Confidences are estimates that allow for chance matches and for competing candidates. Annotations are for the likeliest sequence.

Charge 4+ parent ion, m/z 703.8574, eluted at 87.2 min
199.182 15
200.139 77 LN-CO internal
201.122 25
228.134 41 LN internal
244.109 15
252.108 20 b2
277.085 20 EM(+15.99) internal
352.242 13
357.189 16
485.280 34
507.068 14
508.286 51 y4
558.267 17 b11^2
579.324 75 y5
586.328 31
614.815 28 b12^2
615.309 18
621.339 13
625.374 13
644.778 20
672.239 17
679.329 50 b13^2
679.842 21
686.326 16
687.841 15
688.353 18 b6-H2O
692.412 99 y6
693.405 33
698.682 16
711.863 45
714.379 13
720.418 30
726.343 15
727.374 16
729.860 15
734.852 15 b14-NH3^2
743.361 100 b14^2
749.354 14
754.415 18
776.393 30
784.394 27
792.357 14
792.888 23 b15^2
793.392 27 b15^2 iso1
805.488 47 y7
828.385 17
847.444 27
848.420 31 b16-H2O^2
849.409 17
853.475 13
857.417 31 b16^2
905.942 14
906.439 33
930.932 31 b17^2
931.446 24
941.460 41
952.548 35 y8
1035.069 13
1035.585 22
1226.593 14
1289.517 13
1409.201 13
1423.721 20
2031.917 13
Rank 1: NHLNQVGHTGGLEQVEM(+15.99)FLLAYAVR (high, 99%)
Calculated monoisotopic mass: 2811.4126 Da
Mass error: -4.3 ppm
Matched intensity: 49%
Cleavages seen: 12 of 24
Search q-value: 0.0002
Observed mass: 2811.400 Da
Residues the ladder does not order: N1-H2, L3-G11, Y22-R25

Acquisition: Sample organism: Homo sapiens. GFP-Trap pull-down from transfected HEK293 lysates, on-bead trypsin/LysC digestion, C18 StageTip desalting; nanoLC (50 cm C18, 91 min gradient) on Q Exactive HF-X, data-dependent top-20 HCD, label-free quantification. Enzyme: trypsin. The instrument was Q Exactive HF-X, and the fragmentation method was HCD.